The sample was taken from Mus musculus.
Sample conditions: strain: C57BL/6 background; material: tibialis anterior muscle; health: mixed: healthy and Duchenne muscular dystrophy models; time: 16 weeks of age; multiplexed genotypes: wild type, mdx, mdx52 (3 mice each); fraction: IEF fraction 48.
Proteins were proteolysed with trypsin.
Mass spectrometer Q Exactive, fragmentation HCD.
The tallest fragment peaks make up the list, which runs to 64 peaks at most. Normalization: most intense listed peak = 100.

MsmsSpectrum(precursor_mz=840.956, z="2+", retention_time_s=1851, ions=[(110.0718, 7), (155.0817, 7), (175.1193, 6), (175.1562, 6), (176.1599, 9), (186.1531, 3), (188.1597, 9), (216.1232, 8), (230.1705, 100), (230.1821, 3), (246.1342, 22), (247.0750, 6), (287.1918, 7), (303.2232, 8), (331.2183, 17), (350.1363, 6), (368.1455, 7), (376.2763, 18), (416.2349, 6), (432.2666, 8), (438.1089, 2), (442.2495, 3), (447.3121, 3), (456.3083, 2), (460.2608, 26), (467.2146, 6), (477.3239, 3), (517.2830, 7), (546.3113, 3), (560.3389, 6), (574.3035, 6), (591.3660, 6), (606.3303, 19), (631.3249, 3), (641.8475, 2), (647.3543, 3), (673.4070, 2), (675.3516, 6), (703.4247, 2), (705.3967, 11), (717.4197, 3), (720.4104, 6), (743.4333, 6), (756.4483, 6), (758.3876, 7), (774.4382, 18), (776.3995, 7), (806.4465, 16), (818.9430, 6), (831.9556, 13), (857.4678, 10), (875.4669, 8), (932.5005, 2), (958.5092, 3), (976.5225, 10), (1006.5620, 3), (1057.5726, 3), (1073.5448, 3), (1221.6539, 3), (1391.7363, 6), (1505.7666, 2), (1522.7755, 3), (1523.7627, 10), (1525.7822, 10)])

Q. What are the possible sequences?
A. [TMT6plex]-TEGGTTVTVK[TMT6plex]DD
P(correct): 99%
Other possibilities: none found

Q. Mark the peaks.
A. {"intact tag": 230.17, "a1": 303.22, "b1": 331.22, "a2": 432.27, "b2-H2O": 442.25, "b2": 460.26, "b3": 517.28, "a4": 546.31, "b4": 574.30, "y3": 606.33, "a5": 647.35, "internal-TVK[TMT6plex]D": 673.41, "b5": 675.35, "y4": 705.40, "b6-H2O": 758.39, "b11²⁺": 774.44, "b6": 776.40, "y5": 806.45, "prec-H2O²⁺": 831.96, "b7": 875.47, "b8-H2O": 958.51, "b8": 976.52, "y7": 1006.56, "b9-H2O": 1057.57, "y10": 1221.65}

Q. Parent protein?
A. Myosin-1 (Myh1, Q5SX40), residues 64 to 75.